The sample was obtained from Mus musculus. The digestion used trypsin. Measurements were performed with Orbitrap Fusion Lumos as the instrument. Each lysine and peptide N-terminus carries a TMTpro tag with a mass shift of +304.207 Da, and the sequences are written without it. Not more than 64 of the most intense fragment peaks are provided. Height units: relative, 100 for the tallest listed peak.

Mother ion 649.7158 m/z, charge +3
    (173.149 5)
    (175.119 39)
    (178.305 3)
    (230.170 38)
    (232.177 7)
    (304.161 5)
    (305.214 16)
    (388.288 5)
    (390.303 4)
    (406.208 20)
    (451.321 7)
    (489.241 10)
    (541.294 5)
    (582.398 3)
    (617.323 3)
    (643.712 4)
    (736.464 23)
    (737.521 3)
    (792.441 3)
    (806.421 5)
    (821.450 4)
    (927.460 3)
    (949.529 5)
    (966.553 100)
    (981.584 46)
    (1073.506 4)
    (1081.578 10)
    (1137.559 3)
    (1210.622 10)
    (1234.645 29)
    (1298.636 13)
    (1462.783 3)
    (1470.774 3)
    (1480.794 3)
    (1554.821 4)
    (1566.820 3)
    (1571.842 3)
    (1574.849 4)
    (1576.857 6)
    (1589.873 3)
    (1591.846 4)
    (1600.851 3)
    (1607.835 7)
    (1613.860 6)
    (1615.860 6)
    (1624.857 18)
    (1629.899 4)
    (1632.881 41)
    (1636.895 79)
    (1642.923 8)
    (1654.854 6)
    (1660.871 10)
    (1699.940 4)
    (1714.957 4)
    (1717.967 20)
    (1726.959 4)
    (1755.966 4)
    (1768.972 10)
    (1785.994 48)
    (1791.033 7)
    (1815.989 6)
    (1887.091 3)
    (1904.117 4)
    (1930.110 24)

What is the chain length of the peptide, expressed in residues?
A total of 8 residues.

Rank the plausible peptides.
KEDTEKER
Conf.: high, 99%

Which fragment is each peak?
  175.119 y1
  304.161 y2
  305.214 whole tag
  541.294 y6++
  643.712 p-H2O+++
  736.464 y3
  737.521 b1
  792.441 internal-TEKE
  949.529 y5-NH3
  966.553 y5
  981.584 b3
  1081.578 y6
  1210.622 y7

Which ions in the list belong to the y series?
y1, y2, y3, y5, y6 and y7.

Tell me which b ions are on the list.
b1 and b3.

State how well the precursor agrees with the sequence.
That is an error of +0.1 ppm, since the calculated m/z is 649.7158.

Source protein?
Troponin I, slow skeletal muscle (Tnni1, Q9WUZ5), residues 147 to 154; number of other genes with the same peptide: 1.